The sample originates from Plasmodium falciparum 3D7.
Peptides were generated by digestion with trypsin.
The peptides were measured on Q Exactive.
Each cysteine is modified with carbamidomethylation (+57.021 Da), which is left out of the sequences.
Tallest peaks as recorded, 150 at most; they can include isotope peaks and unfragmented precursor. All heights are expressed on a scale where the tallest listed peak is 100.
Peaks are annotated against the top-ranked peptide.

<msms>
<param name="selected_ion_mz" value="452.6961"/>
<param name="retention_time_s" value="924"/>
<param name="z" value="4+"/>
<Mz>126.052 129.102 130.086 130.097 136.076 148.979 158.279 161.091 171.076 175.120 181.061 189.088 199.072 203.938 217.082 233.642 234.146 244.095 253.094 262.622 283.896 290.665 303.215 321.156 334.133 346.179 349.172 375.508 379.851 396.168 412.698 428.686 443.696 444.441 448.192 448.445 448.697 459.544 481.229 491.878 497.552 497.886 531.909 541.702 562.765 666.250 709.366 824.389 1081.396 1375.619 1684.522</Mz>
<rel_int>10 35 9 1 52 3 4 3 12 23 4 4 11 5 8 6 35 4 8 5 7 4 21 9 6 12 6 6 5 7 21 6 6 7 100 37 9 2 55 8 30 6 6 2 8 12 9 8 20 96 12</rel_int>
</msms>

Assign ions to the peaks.
136.076 [imm(Y)] | 175.120 [y1] | 189.088 [a2] | 199.072 [b2-H2O] | 217.082 [b2] | 233.642 [y3(2+)] | 244.095 [internal-EN] | 253.094 [internal-DH] | 290.665 [y4(2+)] | 303.215 [y2] | 321.156 [y7(3+)] | 346.179 [y5-H2O(2+)] | 375.508 [y8(3+)] | 412.698 [y6(2+)] | 448.192 [p-H2O(4+)] | 448.445 [p-NH3(4+)] | 448.697 [p-NH3(4+) 13C] | 481.229 [y7(2+)] | 497.552 [y11(3+)] | 497.886 [y11(3+) 13C] | 541.702 [b9-NH3(2+)] | 562.765 [y8(2+)] | 666.250 [b6-H2O] | 709.366 [y5] | 824.389 [y6] | 1081.396 [b9-H2O] | 1375.619 [y10]

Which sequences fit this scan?
ESTDHNYHDENYKR
Conf.: 99%

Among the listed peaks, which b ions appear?
b2.

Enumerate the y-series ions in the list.
y1, y2, y3, y4, y5, y6, y7, y8, y10 and y11.

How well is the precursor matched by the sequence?
The calculated m/z equals 452.6962; accordingly, the error equals -0.3 ppm.